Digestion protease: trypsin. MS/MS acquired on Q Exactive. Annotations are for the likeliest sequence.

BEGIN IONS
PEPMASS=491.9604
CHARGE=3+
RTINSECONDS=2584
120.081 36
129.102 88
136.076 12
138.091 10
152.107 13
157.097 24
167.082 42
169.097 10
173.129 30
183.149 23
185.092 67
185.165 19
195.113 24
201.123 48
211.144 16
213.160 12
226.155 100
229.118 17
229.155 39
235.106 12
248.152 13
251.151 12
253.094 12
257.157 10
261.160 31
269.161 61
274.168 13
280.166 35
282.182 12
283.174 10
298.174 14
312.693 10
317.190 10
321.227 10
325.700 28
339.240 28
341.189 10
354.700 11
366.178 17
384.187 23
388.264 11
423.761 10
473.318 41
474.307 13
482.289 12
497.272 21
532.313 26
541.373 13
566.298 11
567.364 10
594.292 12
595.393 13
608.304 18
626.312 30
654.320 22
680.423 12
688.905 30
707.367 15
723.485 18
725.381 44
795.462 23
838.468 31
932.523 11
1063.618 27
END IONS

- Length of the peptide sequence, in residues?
  Peptide length = 13 residues.

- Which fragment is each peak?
  269.16,y2
725.38,y6
280.17,b3-H2O
838.47,y7
626.31,y5
339.24,IPK internal
1063.62,y9
532.31,y9 2+
183.15,a2
384.19,y3
497.27,y4
608.30,y5-H2O
366.18,y3-H2O
211.14,b2
707.37,y6-H2O
298.17,b3
251.15,y2-H2O

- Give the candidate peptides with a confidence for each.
  IPSIPKIVELDHL
How sure: secure, 99%
Alternative assignments: n/a

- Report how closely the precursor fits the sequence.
  Using the theoretical m/z of 491.9607, one obtains an error of -0.6 ppm.